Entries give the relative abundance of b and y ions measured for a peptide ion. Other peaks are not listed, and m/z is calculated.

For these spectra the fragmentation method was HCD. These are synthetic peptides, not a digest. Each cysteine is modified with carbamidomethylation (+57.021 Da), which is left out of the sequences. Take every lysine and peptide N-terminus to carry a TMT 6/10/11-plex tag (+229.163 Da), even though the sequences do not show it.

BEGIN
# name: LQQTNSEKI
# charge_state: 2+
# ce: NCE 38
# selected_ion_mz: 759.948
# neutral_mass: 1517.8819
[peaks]
1) 343.254/100 "b1"
2) 471.313/72 "b2"
3) 489.360/61 "y2"
4) 599.371/44 "b3"
5) 618.402/17 "y3"
6) 694.401/39 "b8 2+"
7) 700.419/22 "b4"
8) 705.434/33 "y4"
9) 814.462/22 "b5"
10) 819.477/28 "y5"
11) 901.494/11 "b6"
12) 920.525/39 "y6"
13) 1030.537/33 "b7"
14) 1048.584/33 "y7"
15) 1176.642/39 "y8"
END

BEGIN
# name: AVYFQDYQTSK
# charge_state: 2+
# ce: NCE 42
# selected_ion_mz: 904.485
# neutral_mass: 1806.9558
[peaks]
1) 301.207/100 "b1"
2) 376.276/19 "y1"
3) 400.276/73 "b2"
4) 463.308/19 "y2"
5) 563.339/39 "b3"
6) 564.355/22 "y3"
7) 692.414/6 "y4"
8) 710.407/12 "b4"
9) 838.466/5 "b5"
10) 855.477/10 "y5"
11) 953.493/17 "b6"
12) 970.504/4 "y6"
13) 1098.563/2 "y7"
14) 1116.556/2 "b7"
15) 1244.615/1 "b8"
16) 1245.631/3 "y8"
17) 1408.695/1 "y9"
END

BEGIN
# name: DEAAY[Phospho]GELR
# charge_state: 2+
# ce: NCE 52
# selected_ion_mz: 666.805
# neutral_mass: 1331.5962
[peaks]
1) 175.119/100 "y1"
2) 288.203/57 "y2"
3) 345.197/64 "b1"
4) 417.246/2 "y3"
5) 474.240/64 "b2"
6) 545.277/63 "b3"
7) 616.314/51 "b4"
8) 717.297/2 "y5"
9) 788.334/1 "y6"
10) 859.344/7 "b5"
11) 916.365/3 "b6"
12) 988.414/1 "y8"
END

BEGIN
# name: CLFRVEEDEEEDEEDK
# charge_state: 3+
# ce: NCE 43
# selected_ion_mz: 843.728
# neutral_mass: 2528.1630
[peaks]
1) 376.276/100 "y1"
2) 390.201/58 "b1"
3) 403.731/19 "b4 2+"
4) 453.265/2 "b5 2+"
5) 491.303/27 "y2"
6) 497.232/2 "y6 2+"
7) 503.285/47 "b2"
8) 517.786/12 "b6 2+"
9) 582.308/10 "b7 2+"
10) 620.345/15 "y3"
11) 639.821/44 "b8 2+"
12) 650.353/22 "b3"
13) 704.342/8 "b9 2+"
14) 749.388/16 "y4"
15) 768.864/6 "b10 2+"
16) 806.454/4 "b4"
17) 833.385/5 "b11 2+"
18) 864.415/8 "y5"
19) 890.898/12 "b12 2+"
20) 993.457/4 "y6"
21) 1034.565/3 "b6"
22) 1077.455/3 "b15 2+"
23) 1122.500/8 "y7"
24) 1163.608/2 "b7"
25) 1251.543/2 "y8"
26) 1278.635/8 "b8"
END

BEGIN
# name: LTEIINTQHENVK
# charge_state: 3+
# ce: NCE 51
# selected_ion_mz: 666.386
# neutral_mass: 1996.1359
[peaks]
1) 343.254/25 "b1"
2) 376.276/22 "y1"
3) 444.302/27 "b2"
4) 475.344/7 "y2"
5) 573.345/100 "b3"
6) 589.387/8 "y3"
7) 686.429/37 "b4"
8) 718.430/6 "y4"
9) 799.513/8 "b5"
10) 913.556/4 "b6"
END

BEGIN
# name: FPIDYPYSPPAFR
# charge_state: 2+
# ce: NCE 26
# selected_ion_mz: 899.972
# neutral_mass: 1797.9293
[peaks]
1) 175.119/9 "y1"
2) 377.239/100 "b1"
3) 474.291/3 "b2"
4) 490.277/1 "y4"
5) 587.330/13 "y5"
6) 674.362/3 "y6"
7) 702.402/99 "b4"
8) 711.856/9 "y12 2+"
9) 837.425/3 "y7"
10) 865.466/19 "b5"
11) 934.478/28 "y8"
12) 1097.542/95 "y9"
13) 1125.582/4 "b7"
14) 1212.614/24 "b8"
15) 1325.652/3 "y11"
16) 1422.705/88 "y12"
17) 1477.756/1 "b11"
18) 1624.825/3 "b12"
END

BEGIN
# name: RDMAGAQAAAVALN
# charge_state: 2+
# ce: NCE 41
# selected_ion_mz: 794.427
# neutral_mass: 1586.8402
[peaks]
1) 133.061/13 "y1"
2) 246.145/5 "y2"
3) 386.271/3 "b1"
4) 480.250/61 "b7 2+"
5) 501.298/5 "b2"
6) 515.769/81 "b8 2+"
7) 551.287/100 "b9 2+"
8) 586.806/71 "b10 2+"
9) 636.340/10 "b11 2+"
10) 671.859/2 "b12 2+"
11) 760.397/2 "b5"
12) 831.434/5 "b6"
13) 959.493/5 "b7"
14) 1030.530/4 "b8"
15) 1101.567/4 "b9"
16) 1172.604/7 "b10"
17) 1271.673/2 "b11"
18) 1342.710/1 "b12"
END

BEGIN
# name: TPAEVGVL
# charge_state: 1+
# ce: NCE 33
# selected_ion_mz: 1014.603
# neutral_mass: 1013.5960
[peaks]
1) 231.170/1 "y2"
2) 331.218/96 "b1"
3) 387.260/2 "y4"
4) 428.271/1 "b2"
5) 499.308/21 "b3"
6) 628.350/100 "b4"
7) 684.393/20 "y7"
8) 727.419/43 "b5"
9) 784.440/48 "b6"
10) 883.509/30 "b7"
END

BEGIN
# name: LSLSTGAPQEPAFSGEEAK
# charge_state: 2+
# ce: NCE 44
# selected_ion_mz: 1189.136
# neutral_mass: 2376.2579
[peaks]
1) 343.254/77 "b1"
2) 376.276/37 "y1"
3) 430.286/100 "b2"
4) 447.313/34 "y2"
5) 543.370/37 "b3"
6) 576.355/16 "y3"
7) 630.402/39 "b4"
8) 705.398/4 "y4"
9) 731.450/21 "b5"
10) 762.419/11 "y5"
11) 788.472/45 "b6"
12) 849.452/13 "y6"
13) 859.509/21 "b7"
14) 956.561/1 "b8"
15) 996.520/7 "y7"
16) 1067.557/2 "y8"
17) 1084.620/2 "b9"
18) 1164.610/9 "y9"
19) 1213.663/1 "b10"
END

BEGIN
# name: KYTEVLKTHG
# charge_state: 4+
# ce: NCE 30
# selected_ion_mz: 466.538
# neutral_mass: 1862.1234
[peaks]
1) 213.098/17 "y2"
2) 294.218/1 "b1 2+"
3) 314.146/8 "y3"
4) 336.206/2 "y4 2+"
5) 392.748/3 "y5 2+"
6) 426.273/2 "b3 2+"
7) 442.282/4 "y6 2+"
8) 490.794/20 "b4 2+"
9) 517.336/69 "b7 3+"
10) 540.329/21 "b5 2+"
11) 551.018/100 "b8 3+"
12) 596.871/5 "b6 2+"
13) 638.859/1 "y9 2+"
14) 671.404/3 "y4"
END

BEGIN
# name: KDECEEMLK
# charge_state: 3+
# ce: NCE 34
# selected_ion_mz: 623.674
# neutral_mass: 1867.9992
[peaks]
1) 294.218/6 "b1 2+"
2) 351.731/100 "b2 2+"
3) 376.276/57 "y1"
4) 416.252/38 "b3 2+"
5) 489.360/39 "y2"
6) 496.268/18 "b4 2+"
7) 560.789/45 "b5 2+"
8) 620.400/34 "y3"
9) 625.310/92 "b6 2+"
10) 690.831/45 "b7 2+"
11) 702.455/6 "b2"
12) 747.373/26 "b8 2+"
13) 749.443/27 "y4"
14) 878.485/8 "y5"
15) 1038.516/9 "y6"
16) 1167.559/15 "y7"
END

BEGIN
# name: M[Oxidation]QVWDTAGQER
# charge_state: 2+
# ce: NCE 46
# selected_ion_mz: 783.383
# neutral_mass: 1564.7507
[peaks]
1) 175.119/100 "y1"
2) 304.162/7 "y2"
3) 377.206/8 "b1"
4) 432.220/6 "y3"
5) 489.242/10 "y4"
6) 560.279/31 "y5"
7) 604.333/7 "b3"
8) 661.326/95 "y6"
9) 776.353/11 "y7"
10) 962.433/11 "y8"
11) 1061.501/7 "y9"
12) 1189.560/5 "y10"
END

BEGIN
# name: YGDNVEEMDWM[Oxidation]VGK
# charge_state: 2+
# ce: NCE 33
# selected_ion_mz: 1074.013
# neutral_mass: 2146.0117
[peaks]
1) 376.276/28 "y1"
2) 393.234/30 "b1"
3) 433.297/75 "y2"
4) 450.255/10 "b2"
5) 532.366/35 "y3"
6) 565.282/100 "b3"
7) 679.325/24 "b4"
8) 778.393/20 "b5"
9) 865.480/16 "y5"
10) 907.436/24 "b6"
11) 980.507/4 "y6"
12) 1036.479/23 "b7"
13) 1111.548/3 "y7"
14) 1167.519/8 "b8"
15) 1240.590/2 "y8"
16) 1282.546/41 "b9"
17) 1369.633/3 "y9"
18) 1468.625/5 "b10"
19) 1582.744/2 "y11"
20) 1615.661/2 "b11"
END

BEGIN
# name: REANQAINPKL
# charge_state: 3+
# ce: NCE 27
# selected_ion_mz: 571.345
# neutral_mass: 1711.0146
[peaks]
1) 193.639/1 "b1 2+"
2) 258.161/7 "b2 2+"
3) 293.679/2 "b3 2+"
4) 293.710/22 "y3 2+"
5) 350.701/3 "b4 2+"
6) 350.731/11 "y4 2+"
7) 414.730/20 "b5 2+"
8) 450.248/57 "b6 2+"
9) 489.360/10 "y2"
10) 506.790/88 "b7 2+"
11) 563.812/100 "b8 2+"
12) 586.413/90 "y3"
13) 612.338/2 "b9 2+"
14) 700.456/52 "y4"
15) 813.540/9 "y5"
16) 828.453/2 "b5"
17) 884.577/2 "y6"
18) 899.490/8 "b6"
19) 1012.574/7 "b7"
20) 1126.617/6 "b8"
END